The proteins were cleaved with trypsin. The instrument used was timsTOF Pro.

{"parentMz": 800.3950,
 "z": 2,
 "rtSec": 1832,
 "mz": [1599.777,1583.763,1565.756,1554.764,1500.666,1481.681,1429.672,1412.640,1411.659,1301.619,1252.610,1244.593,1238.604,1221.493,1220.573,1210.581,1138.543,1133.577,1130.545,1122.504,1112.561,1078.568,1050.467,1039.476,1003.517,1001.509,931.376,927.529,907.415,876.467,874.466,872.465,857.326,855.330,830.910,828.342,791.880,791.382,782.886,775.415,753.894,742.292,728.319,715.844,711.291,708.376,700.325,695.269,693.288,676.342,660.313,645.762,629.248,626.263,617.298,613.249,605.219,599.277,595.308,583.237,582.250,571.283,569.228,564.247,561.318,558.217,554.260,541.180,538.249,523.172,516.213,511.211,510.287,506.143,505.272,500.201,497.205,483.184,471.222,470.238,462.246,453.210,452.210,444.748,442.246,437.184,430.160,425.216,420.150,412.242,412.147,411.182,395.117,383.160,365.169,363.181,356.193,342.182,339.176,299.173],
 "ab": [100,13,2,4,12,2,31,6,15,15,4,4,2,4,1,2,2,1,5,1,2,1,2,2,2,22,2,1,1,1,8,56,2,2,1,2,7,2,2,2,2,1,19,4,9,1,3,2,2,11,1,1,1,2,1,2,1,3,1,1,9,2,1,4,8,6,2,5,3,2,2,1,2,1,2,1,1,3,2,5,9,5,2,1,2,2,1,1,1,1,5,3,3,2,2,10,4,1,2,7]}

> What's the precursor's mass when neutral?
Mass (neutral) 1598.775 Da, computed as (m/z − 1.00728) × 2.

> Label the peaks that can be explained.
1599.777 = precursor, 872.465 = y8, 1429.672 = y13, 1001.509 = y9, 728.319 = b7, 1301.619 = y12, 1411.659 = y13-H2O, 676.342 = y6, 363.181 = y3, 462.246 = y4, 582.250 = b6-NH3, 711.291 = b7-NH3, 561.318 = y5, 299.173 = b3, 791.880 = precursor-NH3++, 1412.640 = y13-NH3, 1130.545 = y10, 470.238 = b5, 453.210 = b5-NH3, 1244.593 = y11, 356.193 = b4, 599.277 = b6, 700.325 = a7, 571.283 = a6, 1039.476 = b10, 1138.543 = b11, 775.415 = y7, 791.382 = precursor-H2O++, 1220.573 = b12-NH3, 907.415 = b9-NH3, 430.160 = int. GNEE

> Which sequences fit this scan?
VAQGNEEPVDVVGMR
Conf.: 99%
Also possible: none

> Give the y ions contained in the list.
y3, y4, y5, y6, y7, y8, y9, y10, y11, y12 and y13.

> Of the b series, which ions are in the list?
b3, b4, b5, b6, b7, b10 and b11.

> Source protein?
Tail-specific protease (BKM63_08145, A0A1J7CML4), residues 307 to 321; the same sequence is also encoded elsewhere (other genes: 1).

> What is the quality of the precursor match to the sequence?
Referenced to the computed m/z of 800.3934, the error is +2.0 ppm.